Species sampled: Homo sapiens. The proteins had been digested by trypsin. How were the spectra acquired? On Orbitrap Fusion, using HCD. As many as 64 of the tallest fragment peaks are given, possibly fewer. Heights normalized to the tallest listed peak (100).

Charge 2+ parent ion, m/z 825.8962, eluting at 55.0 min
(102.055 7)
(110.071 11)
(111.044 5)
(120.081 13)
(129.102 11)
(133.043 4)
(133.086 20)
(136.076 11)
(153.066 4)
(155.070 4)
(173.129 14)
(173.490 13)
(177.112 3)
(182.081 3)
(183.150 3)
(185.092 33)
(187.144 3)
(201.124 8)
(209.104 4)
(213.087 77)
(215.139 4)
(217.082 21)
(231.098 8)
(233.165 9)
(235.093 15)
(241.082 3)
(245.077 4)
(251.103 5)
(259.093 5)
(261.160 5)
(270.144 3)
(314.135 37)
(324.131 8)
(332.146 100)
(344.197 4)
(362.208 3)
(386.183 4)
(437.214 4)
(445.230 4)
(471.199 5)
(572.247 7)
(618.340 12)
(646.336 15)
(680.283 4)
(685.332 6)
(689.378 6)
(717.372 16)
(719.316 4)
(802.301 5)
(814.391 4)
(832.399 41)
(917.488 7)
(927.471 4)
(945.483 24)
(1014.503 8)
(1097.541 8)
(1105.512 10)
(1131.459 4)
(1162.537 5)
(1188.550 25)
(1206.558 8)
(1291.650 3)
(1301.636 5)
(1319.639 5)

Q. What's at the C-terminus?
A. Threonine (T)

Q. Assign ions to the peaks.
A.
235.09 → y(2)
332.15 → y(3)
445.23 → y(4)
261.16 → b(2)
362.21 → b(3)
646.34 → b(5)
717.37 → b(6)
832.40 → b(7)
945.48 → b(8)
1105.51 → b(9)
1206.56 → b(10)
1319.64 → b(11)
102.06 → y(1)-18
217.08 → y(2)-18
314.14 → y(3)-18
344.20 → b(3)-18
814.39 → b(7)-18
927.47 → b(8)-18
1188.55 → b(10)-18
1301.64 → b(11)-18
233.17 → a(2)
618.34 → a(5)
689.38 → a(6)
917.49 → a(8)
1291.65 → a(11)
185.09 → int. PD-28
187.14 → int. TL-28
209.10 → int. HA
213.09 → int. PD
215.14 → int. TL
324.13 → int. HAD
386.18 → int. TFH
437.21 → int. HADI
471.20 → int. FHAD
110.07 → immonium H
120.08 → immonium F
133.04 → immonium C(cam)

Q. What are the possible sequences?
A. LFTFHADIC[Carbamidomethyl]TLPDT (99%)

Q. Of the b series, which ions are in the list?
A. b2, b3, b5, b6, b7, b8, b9, b10 and b11.

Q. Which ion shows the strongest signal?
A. m/z 332.146, ion y(3), the last 3 residues (PDT), charge 1+.